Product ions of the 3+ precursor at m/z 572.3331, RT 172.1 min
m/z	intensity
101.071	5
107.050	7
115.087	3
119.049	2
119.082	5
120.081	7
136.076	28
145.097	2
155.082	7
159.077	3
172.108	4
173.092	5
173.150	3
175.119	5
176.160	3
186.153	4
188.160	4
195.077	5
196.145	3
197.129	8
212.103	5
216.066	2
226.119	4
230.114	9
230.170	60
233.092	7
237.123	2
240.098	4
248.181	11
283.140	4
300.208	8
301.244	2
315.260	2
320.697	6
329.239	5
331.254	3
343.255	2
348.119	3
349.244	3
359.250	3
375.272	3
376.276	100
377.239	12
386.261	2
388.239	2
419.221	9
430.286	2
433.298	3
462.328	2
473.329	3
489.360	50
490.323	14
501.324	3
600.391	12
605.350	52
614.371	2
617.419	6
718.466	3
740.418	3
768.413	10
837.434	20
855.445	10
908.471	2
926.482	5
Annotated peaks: {"376.276": "y1", "489.360": "y2", "617.419": "y3", "718.466": "y4", "377.239": "b1", "490.323": "b2", "605.350": "b3", "768.413": "b4", "855.445": "b5", "926.482": "b6", "359.250": "y1-NH3", "600.391": "y3-NH3", "837.434": "b5-H2O", "908.471": "b6-H2O", "349.244": "a1", "462.328": "a2", "740.418": "a4", "145.097": "internal-AT-CO", "155.082": "internal-AT-H2O", "159.077": "internal-SA", "173.092": "internal-AT", "212.103": "internal-TQ-H2O", "230.114": "internal-TQ", "101.071": "Imm-Q", "120.081": "Imm-F", "136.076": "Imm-Y", "230.170": "cleaved tag"}
Best candidate: (+229.16)-FIDYSAATQLK(+229.16), confident
PTMs: a TMT 6/10/11-plex tag on the N-terminus and a TMT 6/10/11-plex tag on K11; Theoretical neutral mass: 1713.9707 Da; Explained intensity: 74%; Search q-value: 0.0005; Measured neutral mass: 1713.977 Da

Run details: Sample species: Emiliania huxleyi. The peptides come from proteins digested with trypsin. The spectra come from Q Exactive HF, and fragmentation was by HCD.